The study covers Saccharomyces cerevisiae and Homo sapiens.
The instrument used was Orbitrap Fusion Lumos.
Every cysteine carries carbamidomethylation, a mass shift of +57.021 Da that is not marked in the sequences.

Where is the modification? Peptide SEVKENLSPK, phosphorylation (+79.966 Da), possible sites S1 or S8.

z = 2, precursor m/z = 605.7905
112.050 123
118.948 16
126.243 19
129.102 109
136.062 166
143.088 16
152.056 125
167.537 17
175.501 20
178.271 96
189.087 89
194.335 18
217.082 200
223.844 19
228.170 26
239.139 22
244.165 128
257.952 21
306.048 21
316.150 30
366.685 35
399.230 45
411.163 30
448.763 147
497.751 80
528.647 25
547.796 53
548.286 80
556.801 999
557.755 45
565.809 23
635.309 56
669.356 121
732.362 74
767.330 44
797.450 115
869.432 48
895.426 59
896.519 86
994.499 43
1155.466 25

Take b2 at 217.082, y8++ at 497.751 and y7 at 895.426: this evidence fits S8 and not S1. Position of the modification: S8. Written out: SEVKENLS(ph)PK.

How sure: 99%
Explained peaks:
ion	m/z
y2	244.165
y3	411.163
y6	767.330
y7	895.426
y8	994.499
y8++	497.751
b2	217.082
b3	316.150
y1-H2O	129.102
y6-H3PO4	669.356
y7-H3PO4	797.450
y7-H3PO4++	399.230
y8-H3PO4	896.519
y8-H3PO4++	448.763
b8-H3PO4	869.432
a2	189.087
prec-H3PO4++	556.801
internal-VK	228.170